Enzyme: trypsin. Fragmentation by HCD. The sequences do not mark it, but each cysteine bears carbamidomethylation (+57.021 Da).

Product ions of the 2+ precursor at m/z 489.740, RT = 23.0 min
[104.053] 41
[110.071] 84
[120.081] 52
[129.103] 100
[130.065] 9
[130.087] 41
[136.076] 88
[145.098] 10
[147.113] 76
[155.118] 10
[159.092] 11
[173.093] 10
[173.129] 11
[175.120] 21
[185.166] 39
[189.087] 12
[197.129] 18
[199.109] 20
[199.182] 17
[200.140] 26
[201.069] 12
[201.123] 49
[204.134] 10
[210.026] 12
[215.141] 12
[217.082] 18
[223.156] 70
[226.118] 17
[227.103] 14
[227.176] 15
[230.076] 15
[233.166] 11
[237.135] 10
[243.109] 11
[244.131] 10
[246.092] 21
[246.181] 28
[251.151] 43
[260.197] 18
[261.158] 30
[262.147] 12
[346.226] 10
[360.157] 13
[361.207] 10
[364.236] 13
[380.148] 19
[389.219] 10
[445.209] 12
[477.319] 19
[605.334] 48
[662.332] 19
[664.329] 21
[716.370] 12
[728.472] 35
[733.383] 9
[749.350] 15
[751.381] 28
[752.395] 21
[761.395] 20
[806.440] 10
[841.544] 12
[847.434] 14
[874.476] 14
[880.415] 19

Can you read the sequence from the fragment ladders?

Neutral mass 977.465 Da (precursor m/z 489.740, 2+).

From the C-terminus, the y series, with water plus one proton (19.018) as its origin:
y1 147.113: +128.095 = K
y2 246.181: +99.068 = V
y3 361.207: +115.026 = D
y5 605.334: +244.127 = perhaps F + P, or L/I + M (order unknown)
y6 733.383: +128.049 = Q
y7 847.434: +114.051 = N
What remains between the final y ion and the whole peptide (MH+)? 131.04 = M

The steps fix MNQ<gap 244.127>DVK, where a mass stands for residues that they leave open.

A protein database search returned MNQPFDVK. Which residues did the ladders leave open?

244.127: PF, 244.121 by calculation
Its calculated mass is 977.464 Da, and the precursor gives 977.465.

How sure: 0.99
Fragment matches: y1 at 147.113; y2 at 246.181; y3 at 361.207; y5 at 605.334; y6 at 733.383; y7 at 847.434; b2 at 246.092; y1-H2O at 129.103; y1-NH3 at 130.087; y6-NH3 at 716.370; internal-PFD at 360.157; imm(M) at 104.053; imm(F) at 120.081